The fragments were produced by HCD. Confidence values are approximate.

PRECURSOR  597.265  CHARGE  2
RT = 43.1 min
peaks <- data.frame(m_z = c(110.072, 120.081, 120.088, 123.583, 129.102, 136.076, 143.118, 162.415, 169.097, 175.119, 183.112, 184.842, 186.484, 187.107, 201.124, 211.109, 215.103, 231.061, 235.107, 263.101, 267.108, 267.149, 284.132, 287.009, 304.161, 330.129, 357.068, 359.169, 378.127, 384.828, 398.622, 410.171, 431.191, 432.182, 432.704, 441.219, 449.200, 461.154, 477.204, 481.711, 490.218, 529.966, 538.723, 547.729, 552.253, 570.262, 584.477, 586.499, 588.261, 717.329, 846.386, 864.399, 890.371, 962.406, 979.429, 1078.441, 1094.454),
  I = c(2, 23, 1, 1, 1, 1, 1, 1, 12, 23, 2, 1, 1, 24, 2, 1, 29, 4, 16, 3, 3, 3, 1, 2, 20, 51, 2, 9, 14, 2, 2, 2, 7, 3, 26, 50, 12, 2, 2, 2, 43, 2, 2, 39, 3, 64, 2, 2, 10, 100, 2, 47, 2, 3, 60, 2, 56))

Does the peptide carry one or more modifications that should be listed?
No modifications to list.

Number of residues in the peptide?
Residues: 9.

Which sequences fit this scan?
VDDFFEHER
Confidence: 99%
Also possible: -

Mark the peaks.
| m/z | ion |
|---|---|
| 175.119 | y1 +R |
| 304.161 | y2 +E |
| 441.219 | y3 +H |
| 570.262 | y4 +E |
| 717.329 | y5 +F |
| 359.169 | y5++ |
| 864.399 | y6 +F |
| 432.704 | y6++ |
| 979.429 | y7 +D |
| 490.218 | y7++ |
| 1094.454 | y8 +D |
| 547.729 | y8++ |
| 215.103 | b2 +VD |
| 330.129 | b3 +D |
| 477.204 | b4 +F |
| 890.371 | b7 +FEH |
| 552.253 | y4-H2O |
| 846.386 | y6-H2O |
| 962.406 | y7-NH3 |
| 538.723 | y8-H2O++ |
| 187.107 | a2 |
| 449.200 | a4 |
| 588.261 | precursor-H2O++ |
| 231.061 | int(DD) |
| 235.107 | int(DF-CO) |
| 263.101 | int(DF) |
| 267.108 | int(EH) |
| 378.127 | int(DDF) |
| 410.171 | int(DFF) |
| 110.072 | immonium H |
| 120.081 | immonium F |

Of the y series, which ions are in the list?
y1, y2, y3, y4, y5, y6, y7 and y8.

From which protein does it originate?
Sorting nexin-6 (SNX6, Q9UNH7), residues 206 to 214 (shared; other genes: 1).